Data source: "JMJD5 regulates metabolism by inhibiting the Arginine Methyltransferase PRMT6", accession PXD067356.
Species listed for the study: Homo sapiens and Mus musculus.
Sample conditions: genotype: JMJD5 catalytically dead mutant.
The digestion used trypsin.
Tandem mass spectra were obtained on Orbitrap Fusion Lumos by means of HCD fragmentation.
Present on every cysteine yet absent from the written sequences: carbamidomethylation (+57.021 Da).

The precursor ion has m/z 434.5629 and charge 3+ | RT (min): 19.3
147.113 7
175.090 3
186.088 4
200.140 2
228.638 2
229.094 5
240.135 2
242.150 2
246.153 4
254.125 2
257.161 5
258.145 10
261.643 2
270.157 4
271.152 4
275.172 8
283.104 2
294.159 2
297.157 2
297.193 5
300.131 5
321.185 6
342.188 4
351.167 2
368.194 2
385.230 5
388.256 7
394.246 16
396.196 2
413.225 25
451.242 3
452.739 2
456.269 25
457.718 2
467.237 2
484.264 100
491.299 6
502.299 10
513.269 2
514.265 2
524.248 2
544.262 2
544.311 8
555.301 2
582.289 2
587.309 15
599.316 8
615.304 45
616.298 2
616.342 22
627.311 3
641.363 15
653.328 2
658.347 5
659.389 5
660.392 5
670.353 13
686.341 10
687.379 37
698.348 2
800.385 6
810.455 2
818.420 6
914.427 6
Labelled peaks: y1 147.113 | y2 275.172 | y3 388.256 | y4 502.299 | y5 616.342 | y6 687.379 | y7 818.420 | b2 271.152 | b3 342.188 | b4 413.225 | b5 484.264 | b6 615.304 | b7 686.341 | b8 800.385 | b9 914.427 | b9++ 457.718 | b10++ 514.265 | y2-H2O 257.161 | y2-NH3 258.145 | y5-NH3 599.316 | y6-NH3 670.353 | b2-NH3 254.125 | b4-NH3 396.196 | b5-NH3 467.237 | a4 385.230 | a5 456.269 | a6 587.309 | a7 658.347 | int. AN 186.088 | int. NN 229.094 | int. LQ 242.150 | int. ANN 300.131
Sequences that fit:
* NRAAAMANNLQK: 99%
Modifications: none
Precursor mass error: -0.1 ppm
Matched intensity: 78%
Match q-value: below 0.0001
Residues the ladder does not order: N1-R2
Likely co-fragmented peptide: KPAPPPAPPQATK (3+, m/z 433.92): b3 297.193 | b4 394.246 | b5 491.299 | y5 544.311 | y6 641.363 | b7 659.389